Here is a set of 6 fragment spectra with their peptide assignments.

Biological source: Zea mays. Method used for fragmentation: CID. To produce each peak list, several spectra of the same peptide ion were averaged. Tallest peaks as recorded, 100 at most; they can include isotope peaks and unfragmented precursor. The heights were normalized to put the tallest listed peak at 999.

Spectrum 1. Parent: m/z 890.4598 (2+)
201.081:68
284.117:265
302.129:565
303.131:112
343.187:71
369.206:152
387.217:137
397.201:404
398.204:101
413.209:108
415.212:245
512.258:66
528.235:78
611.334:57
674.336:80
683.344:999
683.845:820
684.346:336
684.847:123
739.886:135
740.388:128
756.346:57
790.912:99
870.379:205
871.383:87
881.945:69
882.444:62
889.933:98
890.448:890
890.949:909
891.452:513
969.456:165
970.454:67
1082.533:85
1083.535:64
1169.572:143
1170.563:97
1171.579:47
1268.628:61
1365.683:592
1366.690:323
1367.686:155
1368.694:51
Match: AETIPVSLVNEVDHEK
Estimated probability: 0.99
Explained intensity: 96%
Ions assigned: 201.08 [b2], 284.12 [b3-H2O], 302.13 [b3], 303.13 [b3 iso1], 387.22 [a4], 397.20 [b4-H2O], 398.20 [b4-H2O iso1], 413.21 [y3], 415.21 [b4], 512.26 [b5], 528.24 [y4], 611.33 [b6], 674.34 [y12-H2O(2+)], 683.34 [y12(2+)], 683.85 [y12(2+) iso1], 684.35 [y12(2+) iso2], 684.85 [y12(2+) iso3], 739.89 [y13(2+)], 740.39 [y13(2+) iso1], 756.35 [y6], 870.38 [y7], 871.38 [y7 iso1], 881.95 [precursor-NH3(2+)], 882.44 [precursor-NH3(2+) iso1], 890.45 [precursor(2+)], 890.95 [precursor(2+) iso1], 891.45 [precursor(2+) iso2], 969.46 [y8], 970.45 [y8 iso1], 1082.53 [y9], 1083.54 [y9 iso1], 1169.57 [y10], 1170.56 [y10 iso1], 1171.58 [y10 iso2], 1268.63 [y11], 1365.68 [y12], 1366.69 [y12 iso1], 1367.69 [y12 iso2], 1368.69 [y12 iso3]

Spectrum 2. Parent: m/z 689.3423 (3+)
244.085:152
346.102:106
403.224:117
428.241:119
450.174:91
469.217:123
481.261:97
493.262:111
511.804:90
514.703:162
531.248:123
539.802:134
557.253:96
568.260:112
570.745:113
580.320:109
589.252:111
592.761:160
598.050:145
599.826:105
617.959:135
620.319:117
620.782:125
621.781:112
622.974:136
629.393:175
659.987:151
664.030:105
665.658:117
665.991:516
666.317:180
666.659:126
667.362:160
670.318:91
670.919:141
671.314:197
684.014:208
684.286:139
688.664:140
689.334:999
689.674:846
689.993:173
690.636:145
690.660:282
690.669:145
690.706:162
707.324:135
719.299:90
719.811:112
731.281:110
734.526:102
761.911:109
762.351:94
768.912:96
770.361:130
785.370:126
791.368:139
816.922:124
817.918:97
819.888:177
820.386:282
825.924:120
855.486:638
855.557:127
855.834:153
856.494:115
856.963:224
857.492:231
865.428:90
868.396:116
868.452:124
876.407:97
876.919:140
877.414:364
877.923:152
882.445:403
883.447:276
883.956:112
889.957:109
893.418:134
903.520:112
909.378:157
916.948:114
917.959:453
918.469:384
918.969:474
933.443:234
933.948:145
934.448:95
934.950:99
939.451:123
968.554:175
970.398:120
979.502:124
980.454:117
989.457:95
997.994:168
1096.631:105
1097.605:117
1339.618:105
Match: AC[+57.0215]ANETWHQLPELLLDR
Estimated probability: 0.99
Explained intensity: 34%
Ions assigned: 403.22 [y3], 428.24 [y7(2+)], 539.80 [y9-H2O(2+)], 629.39 [y5], 665.66 [y16(3+)], 689.33 [precursor(3+)], 689.67 [precursor(3+) iso1], 719.30 [b12(2+)], 719.81 [b12(2+) iso1], 816.92 [y13-NH3(2+)], 855.49 [y7], 856.49 [y7 iso1], 882.45 [y14(2+)], 917.96 [y15(2+)], 918.47 [y15(2+) iso1], 918.97 [y15(2+) iso2], 968.55 [y8], 970.40 [b8], 989.46 [y16-NH3(2+)], 997.99 [y16(2+)], 1096.63 [y9]

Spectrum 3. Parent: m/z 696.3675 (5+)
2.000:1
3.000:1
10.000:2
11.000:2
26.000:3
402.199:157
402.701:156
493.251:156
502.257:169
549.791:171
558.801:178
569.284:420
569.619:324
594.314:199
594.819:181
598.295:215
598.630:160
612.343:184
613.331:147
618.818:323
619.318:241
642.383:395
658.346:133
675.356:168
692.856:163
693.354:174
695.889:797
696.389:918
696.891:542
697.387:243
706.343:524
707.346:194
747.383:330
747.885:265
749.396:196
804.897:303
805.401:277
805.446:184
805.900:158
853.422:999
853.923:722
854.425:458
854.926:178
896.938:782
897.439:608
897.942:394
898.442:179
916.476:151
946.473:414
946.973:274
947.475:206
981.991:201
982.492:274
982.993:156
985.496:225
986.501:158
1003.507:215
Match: APHSLEAPLSLAAGSLAVSPDGSISAELSHPSRPR
Estimated probability: 0.99
Explained intensity: 77%
Ions assigned: 402.20 [b8(2+)], 402.70 [b8(2+) iso1], 493.25 [b10-H2O(2+)], 502.26 [b10(2+)], 549.79 [b11-H2O(2+)], 558.80 [b11(2+)], 569.28 [y16(3+)], 569.62 [y16(3+) iso1], 594.31 [b12(2+)], 594.82 [b12(2+) iso1], 598.30 [y17(3+)], 598.63 [y17(3+) iso1], 618.82 [y11(2+)], 619.32 [y11(2+) iso1], 658.35 [b14(2+)], 675.36 [y12(2+)], 692.86 [b15-H2O(2+)], 693.35 [b15-H2O(2+) iso1], 706.34 [b7], 707.35 [b7 iso1], 747.38 [y14(2+)], 747.89 [y14(2+) iso1], 804.90 [y15(2+)], 805.40 [y15(2+) iso1], 805.90 [y15(2+) iso2], 853.42 [y16(2+)], 853.92 [y16(2+) iso1], 854.43 [y16(2+) iso2], 854.93 [y16(2+) iso3], 896.94 [y17(2+)], 897.44 [y17(2+) iso1], 897.94 [y17(2+) iso2], 898.44 [y17(2+) iso3], 916.48 [b9], 946.47 [y18(2+)], 946.97 [y18(2+) iso1], 947.48 [y18(2+) iso2], 981.99 [y19(2+)], 982.49 [y19(2+) iso1], 982.99 [y19(2+) iso2], 985.50 [b10-H2O], 986.50 [b10-H2O iso1], 1003.51 [b10]

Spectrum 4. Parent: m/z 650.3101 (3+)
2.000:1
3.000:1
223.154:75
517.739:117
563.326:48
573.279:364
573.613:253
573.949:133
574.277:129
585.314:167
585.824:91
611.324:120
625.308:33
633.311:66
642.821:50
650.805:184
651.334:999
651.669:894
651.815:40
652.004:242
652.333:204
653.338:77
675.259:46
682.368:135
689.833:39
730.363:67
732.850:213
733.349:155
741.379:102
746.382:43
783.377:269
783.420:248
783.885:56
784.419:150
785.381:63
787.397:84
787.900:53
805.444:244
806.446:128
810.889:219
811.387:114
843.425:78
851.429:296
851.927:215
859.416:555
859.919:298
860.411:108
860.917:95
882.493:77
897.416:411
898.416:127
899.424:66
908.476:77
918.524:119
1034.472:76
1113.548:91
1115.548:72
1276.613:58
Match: C[+57.0215]APGVSTYC[+57.0215]AVTAHLWR
Estimated probability: 0.99
Explained intensity: 37%
Ions assigned: 573.28 [y15(3+)], 573.61 [y15(3+) iso1], 573.95 [y15(3+) iso2], 574.28 [y15(3+) iso3], 611.32 [y4], 682.37 [y5], 732.85 [y12(2+)], 733.35 [y12(2+) iso1], 783.42 [y6], 784.42 [y6 iso1], 810.89 [y14(2+)], 811.39 [y14(2+) iso1], 859.42 [y15(2+)], 859.92 [y15(2+) iso1], 860.41 [y15(2+) iso2], 860.92 [y15(2+) iso3], 882.49 [y7], 1113.55 [y9], 1276.61 [y10]

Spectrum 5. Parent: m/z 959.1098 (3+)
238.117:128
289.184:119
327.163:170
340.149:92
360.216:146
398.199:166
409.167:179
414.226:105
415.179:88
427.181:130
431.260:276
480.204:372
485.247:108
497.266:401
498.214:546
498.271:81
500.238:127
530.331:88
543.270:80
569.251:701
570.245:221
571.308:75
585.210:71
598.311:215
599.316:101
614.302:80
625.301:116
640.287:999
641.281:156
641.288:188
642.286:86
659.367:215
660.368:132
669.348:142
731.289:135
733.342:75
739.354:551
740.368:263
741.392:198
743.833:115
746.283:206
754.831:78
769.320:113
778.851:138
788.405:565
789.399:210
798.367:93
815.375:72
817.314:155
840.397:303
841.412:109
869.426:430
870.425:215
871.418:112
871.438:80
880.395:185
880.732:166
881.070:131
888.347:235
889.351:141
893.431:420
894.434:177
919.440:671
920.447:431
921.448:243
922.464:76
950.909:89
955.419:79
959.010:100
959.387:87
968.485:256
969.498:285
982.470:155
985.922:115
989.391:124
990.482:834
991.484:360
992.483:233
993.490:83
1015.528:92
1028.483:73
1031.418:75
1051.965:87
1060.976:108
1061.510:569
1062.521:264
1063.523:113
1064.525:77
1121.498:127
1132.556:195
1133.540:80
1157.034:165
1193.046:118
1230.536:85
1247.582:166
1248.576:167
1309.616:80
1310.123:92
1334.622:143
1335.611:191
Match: [+42.0106]-AEPSAAAVTAAEVGEESDAAAM[+15.9949]EEVAAAAK
Estimated probability: 0.90
Explained intensity: 43%
Ions assigned: 289.18 [y3], 327.16 [internal PSAA], 340.15 [b3], 360.22 [y4], 398.20 [internal PSAAA], 409.17 [b4-H2O], 414.23 [y5-NH3], 415.18 [internal EVGE], 427.18 [b4], 431.26 [y5], 480.20 [b5-H2O], 497.27 [internal PSAAAV], 498.21 [b5], 498.27 [internal PSAAAV iso1], 530.33 [y6], 569.25 [b6], 570.25 [b6 iso1], 640.29 [b7], 641.28 [b7 iso1], 641.29 [b7 iso1], 642.29 [b7 iso2], 659.37 [y7], 660.37 [y7 iso1], 739.35 [b8], 740.37 [b8 iso1], 788.41 [y8], 789.40 [y8 iso1], 840.40 [b9], 841.41 [b9 iso1], 871.44 [y9-CH4SO], 893.43 [b10-H2O], 894.43 [b10-H2O iso1], 982.47 [b11]

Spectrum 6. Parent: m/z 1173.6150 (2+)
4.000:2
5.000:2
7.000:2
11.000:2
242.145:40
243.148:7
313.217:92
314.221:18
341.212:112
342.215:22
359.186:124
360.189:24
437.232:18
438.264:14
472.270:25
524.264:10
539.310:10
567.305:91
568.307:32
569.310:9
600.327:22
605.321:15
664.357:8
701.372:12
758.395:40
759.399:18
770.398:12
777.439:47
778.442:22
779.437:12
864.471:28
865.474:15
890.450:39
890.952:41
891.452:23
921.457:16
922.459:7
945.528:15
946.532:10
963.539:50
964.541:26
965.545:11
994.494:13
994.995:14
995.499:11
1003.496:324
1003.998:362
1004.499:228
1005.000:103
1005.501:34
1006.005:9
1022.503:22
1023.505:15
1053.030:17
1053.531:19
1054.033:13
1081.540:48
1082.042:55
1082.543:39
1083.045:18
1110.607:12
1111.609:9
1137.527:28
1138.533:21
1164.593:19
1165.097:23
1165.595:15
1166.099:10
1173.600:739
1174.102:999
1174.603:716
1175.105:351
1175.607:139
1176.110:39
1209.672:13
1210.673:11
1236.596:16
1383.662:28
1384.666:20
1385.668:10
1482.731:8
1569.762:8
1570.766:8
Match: AIGVPEPLSVFVDTYGTGAIPDK
Estimated probability: 0.99
Explained intensity: 96%
Ions assigned: 242.15 [b3], 243.15 [b3 iso1], 313.22 [a4], 314.22 [a4 iso1], 341.21 [b4], 342.22 [b4 iso1], 359.19 [y3], 360.19 [y3 iso1], 437.23 [internal PEPL], 438.26 [b5], 472.27 [y4], 524.26 [internal PEPLS], 539.31 [a6], 567.31 [b6], 568.31 [b6 iso1], 569.31 [b6 iso2], 600.33 [y6], 664.36 [b7], 701.37 [y7], 758.40 [y8], 759.40 [y8 iso1], 777.44 [b8], 778.44 [b8 iso1], 779.44 [b8 iso2], 864.47 [b9], 865.47 [b9 iso1], 890.45 [y17(2+)], 890.95 [y17(2+) iso1], 891.45 [y17(2+) iso2], 921.46 [y9], 922.46 [y9 iso1], 945.53 [b10-H2O], 946.53 [b10-H2O iso1], 963.54 [b10], 964.54 [b10 iso1], 965.55 [b10 iso2], 994.49 [y19-H2O(2+)], 995.00 [y19-H2O(2+) iso1], 995.50 [y19-H2O(2+) iso2], 1003.50 [y19(2+)], 1004.00 [y19(2+) iso1], 1004.50 [y19(2+) iso2], 1005.00 [y19(2+) iso3], 1022.50 [y10], 1023.51 [y10 iso1], 1053.03 [y20(2+)], 1053.53 [y20(2+) iso1], 1054.03 [y20(2+) iso2], 1081.54 [y21(2+)], 1082.04 [y21(2+) iso1], 1082.54 [y21(2+) iso2], 1083.05 [y21(2+) iso3], 1110.61 [b11], 1111.61 [b11 iso1], 1137.53 [y11], 1138.53 [y11 iso1], 1164.59 [precursor-H2O(2+)], 1165.10 [precursor-H2O(2+) iso1], 1165.60 [precursor-H2O(2+) iso2], 1166.10 [precursor-H2O(2+) iso3], 1173.60 [precursor(2+)], 1174.10 [precursor(2+) iso1], 1174.60 [precursor(2+) iso2], 1175.11 [precursor(2+) iso3], 1209.67 [b12], 1210.67 [b12 iso1], 1236.60 [y12], 1383.66 [y13], 1384.67 [y13 iso1], 1385.67 [y13 iso2], 1482.73 [y14], 1569.76 [y15], 1570.77 [y15 iso1]